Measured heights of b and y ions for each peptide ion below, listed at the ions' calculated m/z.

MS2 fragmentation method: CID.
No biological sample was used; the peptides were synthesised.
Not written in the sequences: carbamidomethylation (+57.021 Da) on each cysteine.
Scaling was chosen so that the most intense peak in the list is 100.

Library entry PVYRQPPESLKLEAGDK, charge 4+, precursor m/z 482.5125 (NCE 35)
197.128	4 <b2>
258.650	2 <b4(2+)>
316.666	2 <y6(2+)>
319.161	2 <y3>
322.679	5 <b5(2+)>
371.206	4 <b6(2+)>
380.714	4 <y7(2+)>
390.198	7 <y4>
396.215	1 <y11(3+)>
419.732	2 <b7(2+)>
428.566	10 <y12(3+)>
437.256	2 <y8(2+)>
470.270	5 <b12(3+)>
471.252	4 <y13(3+)>
516.293	2 <b4>
519.241	9 <y5>
523.286	3 <y14(3+)>
527.769	5 <b9(2+)>
536.963	2 <b14(3+)>
545.293	3 <y10(2+)>
555.970	2 <b15(3+)>
577.641	100 <y15(3+)>
584.311	6 <b10(2+)>
593.819	14 <y11(2+)>
610.663	35 <y16(3+)>
632.325	9 <y6>
642.346	6 <y12(2+)>
644.352	6 <b5>
648.359	3 <b11(2+)>
704.901	1 <b12(2+)>
760.420	2 <y7>

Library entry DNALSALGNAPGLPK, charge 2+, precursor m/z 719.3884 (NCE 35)
230.077	4 <b2>
244.166	39 <y2>
301.114	9 <b3>
357.250	2 <y3>
414.271	8 <y4>
501.230	5 <b5>
511.324	97 <y5>
572.267	10 <b6>
582.361	14 <y6>
604.854	5 <y13(2+)>
685.352	24 <b7>
696.404	24 <y7>
742.373	7 <b8>
753.425	85 <y8>
856.416	7 <b9>
866.509	25 <y9>
927.453	70 <b10>
937.547	16 <y10>
1024.506	28 <b11>
1081.527	4 <b12>
1137.663	5 <y12>
1194.611	100 <b13>
1291.664	3 <b14>

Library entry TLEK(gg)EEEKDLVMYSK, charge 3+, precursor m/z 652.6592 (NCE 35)
215.139	10 <b2>
234.145	3 <y2>
344.182	2 <b3>
358.185	1 <b5(2+)>
397.208	7 <y3>
487.227	1 <b7(2+)>
492.265	7 <y8(2+)>
528.249	22 <y4>
551.275	4 <b8(2+)>
556.786	12 <y9(2+)>
586.320	5 <b4>
608.788	12 <b9(2+)>
621.308	8 <y10(2+)>
627.317	32 <y5>
665.330	15 <b10(2+)>
685.829	11 <y11(2+)>
715.362	12 <b5>
740.401	10 <y6>
780.385	5 <b12(2+)>
806.898	27 <y12(2+)>
844.405	8 <b6>
855.428	12 <y7>
871.419	100 <y13(2+)>
905.432	3 <b14(2+)>
927.961	10 <y14(2+)>
973.447	4 <b7>
983.523	1 <y8>
1216.569	1 <b9>

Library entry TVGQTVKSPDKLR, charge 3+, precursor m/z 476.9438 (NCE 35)
201.123	5 <b2>
358.208	1 <y6(2+)>
416.298	1 <y3>
522.314	3 <y9(2+)>
586.320	2 <b6>
614.854	100 <y11(2+)>
628.378	1 <y5>
664.388	3 <y12(2+)>
715.410	2 <y6>

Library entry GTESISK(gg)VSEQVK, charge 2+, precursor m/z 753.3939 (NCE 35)
246.181	4 <y2>
288.119	4 <b3>
345.195	3 <y6(2+)>
374.240	8 <y3>
375.151	7 <b4>
466.264	2 <y7(2+)>
488.235	6 <b5>
503.282	17 <y4>
509.780	16 <y8(2+)>
566.778	5 <b10(2+)>
575.267	5 <b6>
590.314	81 <y5>
609.838	21 <y10(2+)>
630.807	4 <b11(2+)>
674.359	11 <y11(2+)>
680.341	2 <b12(2+)>
689.383	56 <y6>
724.883	7 <y12(2+)>
817.405	18 <b7>
916.473	37 <b8>
931.521	32 <y7>
1003.505	11 <b9>
1018.553	100 <y8>
1131.637	10 <y9>
1132.548	12 <b10>
1218.669	10 <y10>
1260.607	7 <b11>
1359.675	20 <b12>

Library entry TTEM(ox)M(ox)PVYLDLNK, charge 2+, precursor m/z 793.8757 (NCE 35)
261.156	5 <y2>
332.145	4 <b3>
374.240	13 <y3>
383.211	2 <y6(2+)>
432.745	4 <y7(2+)>
479.181	7 <b4>
489.267	40 <y4>
554.789	2 <y9(2+)>
602.351	51 <y5>
626.216	16 <b5>
628.307	36 <y10(2+)>
692.828	47 <y11(2+)>
723.269	7 <b6>
743.352	22 <y12(2+)>
765.414	100 <y6>
822.337	18 <b7>
864.483	2 <y7>
961.535	85 <y8>
985.401	15 <b8>
1098.485	20 <b9>
1108.571	25 <y9>
1213.512	15 <b10>
1255.606	13 <y10>
1326.596	11 <b11>
1384.649	4 <y11>
1440.639	9 <b12>

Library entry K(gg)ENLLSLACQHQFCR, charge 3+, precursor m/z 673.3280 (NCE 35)
241.613	1 <y3(2+)>
300.161	1 <b4(2+)>
335.150	3 <y2>
356.703	2 <b5(2+)>
372.188	10 <b2>
374.171	4 <y5(2+)>
438.201	4 <y6(2+)>
456.761	2 <b7(2+)>
482.218	12 <y3>
486.231	6 <b3>
492.280	4 <b8(2+)>
518.216	15 <y7(2+)>
553.735	12 <y8(2+)>
572.295	3 <b9(2+)>
599.315	9 <b4>
610.277	21 <y4>
636.324	4 <b10(2+)>
653.793	28 <y10(2+)>
704.854	8 <b11(2+)>
710.335	37 <y11(2+)>
712.399	8 <b5>
747.336	12 <y5>
766.877	25 <y12(2+)>
768.883	7 <b12(2+)>
799.431	7 <b6>
823.898	100 <y13(2+)>
842.417	5 <b13(2+)>
875.394	8 <y6>
888.419	22 <y14(2+)>
912.515	4 <b7>
922.433	3 <b14(2+)>
983.552	3 <b8>
1035.425	6 <y7>
1106.462	4 <y8>
1143.583	1 <b9>
1271.641	2 <b10>
1306.578	2 <y10>

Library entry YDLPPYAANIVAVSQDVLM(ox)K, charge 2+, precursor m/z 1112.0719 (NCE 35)
407.232	2 <y3>
506.301	3 <y4>
621.328	2 <y5>
749.386	5 <y6>
820.388	8 <b7>
836.418	40 <y7>
867.958	1 <y16(2+)>
891.425	6 <b8>
916.485	100 <y17(2+)>
935.487	13 <y8>
973.027	17 <y18(2+)>
1005.468	3 <b9>
1006.524	26 <y9>
1217.620	12 <b11>
1218.676	9 <y11>
1288.657	6 <b12>
1332.719	15 <y12>
1387.726	18 <b13>
1403.756	25 <y13>
1474.793	9 <y14>
1602.816	1 <b15>
1637.857	1 <y15>
1717.843	2 <b16>
1734.909	8 <y16>
1816.912	2 <b17>
1831.962	2 <y17>
1929.996	1 <b18>

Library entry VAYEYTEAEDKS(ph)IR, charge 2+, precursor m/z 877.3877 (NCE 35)
288.203	34 <y2>
334.176	7 <b3>
449.705	2 <y7(2+)>
455.201	22 <y3>
463.219	28 <b4>
514.226	5 <y8(2+)>
564.750	6 <y9(2+)>
583.296	44 <y4>
626.282	44 <b5>
646.282	25 <y10(2+)>
650.291	5 <b11(2+)>
698.323	26 <y5>
710.803	21 <y11(2+)>
727.330	23 <b6>
733.790	3 <b12(2+)>
790.332	11 <b13(2+)>
792.335	35 <y12(2+)>
827.366	26 <y6>
856.372	66 <b7>
898.403	32 <y7>
927.409	32 <b8>
1027.446	11 <y8>
1056.452	39 <b9>
1128.493	45 <y9>
1171.479	100 <b10>
1291.557	28 <y10>
1299.574	49 <b11>
1420.599	8 <y11>
1466.572	13 <b12>
1579.656	9 <b13>
1583.662	2 <y12>

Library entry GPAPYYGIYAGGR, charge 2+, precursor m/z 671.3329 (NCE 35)
226.119	4 <b3>
289.162	2 <y3>
360.199	4 <y4>
486.235	3 <b5>
523.262	14 <y5>
558.777	100 <y10(2+)>
594.296	15 <y11(2+)>
636.346	4 <y6>
642.822	1 <y12(2+)>
649.298	10 <b6>
693.368	26 <y7>
706.320	1 <b7>
819.404	4 <b8>
856.431	22 <y8>
982.467	2 <b9>
1019.495	5 <y9>
1053.504	2 <b10>
1116.547	35 <y10>
1187.584	5 <y11>

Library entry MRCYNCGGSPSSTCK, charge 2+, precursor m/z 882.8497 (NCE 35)
288.149	4 <b2>
307.143	20 <y2>
408.191	13 <y3>
412.184	2 <y8(2+)>
495.223	15 <y4>
543.699	2 <b9(2+)>
577.732	2 <y11(2+)>
582.255	4 <y5>
592.226	7 <b10(2+)>
611.243	12 <b4>
635.742	5 <b11(2+)>
679.308	100 <y6>
725.286	22 <b5>
729.782	6 <b13(2+)>
739.279	5 <y13(2+)>
766.340	24 <y7>
809.797	5 <b14(2+)>
817.329	12 <y14(2+)>
823.361	7 <y8>
942.338	12 <b7>
999.359	24 <b8>
1040.414	11 <y10>
1086.391	94 <b9>
1154.457	13 <y11>
1270.476	23 <b11>
1357.508	10 <b12>
1458.556	23 <b13>
1477.550	4 <y13>
1618.587	8 <b14>

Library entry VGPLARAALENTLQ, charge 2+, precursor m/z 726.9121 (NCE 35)
260.160	12 <y2>
361.208	6 <y3>
367.234	3 <b4>
438.271	6 <b5>
475.251	22 <y4>
489.790	3 <b10(2+)>
508.280	3 <y9(2+)>
543.799	1 <y10(2+)>
546.812	16 <b11(2+)>
594.372	21 <b6>
597.336	91 <b12(2+)>
600.341	4 <y11(2+)>
604.294	43 <y5>
648.867	30 <y12(2+)>
653.878	100 <b13(2+)>
665.409	16 <b7>
677.378	9 <y13(2+)>
717.378	60 <y6>
736.446	58 <b8>
788.415	7 <y7>
849.531	98 <b9>
859.452	10 <y8>
978.573	85 <b10>
1015.553	13 <y9>
1086.590	9 <y10>
1092.616	28 <b11>
1193.664	36 <b12>
1306.748	70 <b13>

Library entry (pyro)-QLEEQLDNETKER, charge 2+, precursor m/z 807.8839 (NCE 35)
304.162	10 <y2>
354.166	13 <b3>
388.698	4 <y6(2+)>
432.257	11 <y3>
483.209	22 <b4>
502.754	2 <y8(2+)>
533.304	29 <y4>
566.783	14 <y9(2+)>
611.267	17 <b5>
631.305	23 <y10(2+)>
662.347	15 <y5>
695.826	11 <y11(2+)>
724.351	26 <b6>
776.390	100 <y6>
839.378	2 <b7>
891.417	91 <y7>
953.421	2 <b8>
1004.501	68 <y8>
1082.464	14 <b9>
1132.559	16 <y9>
1183.511	1 <b10>
1261.602	2 <y10>
1440.649	9 <b12>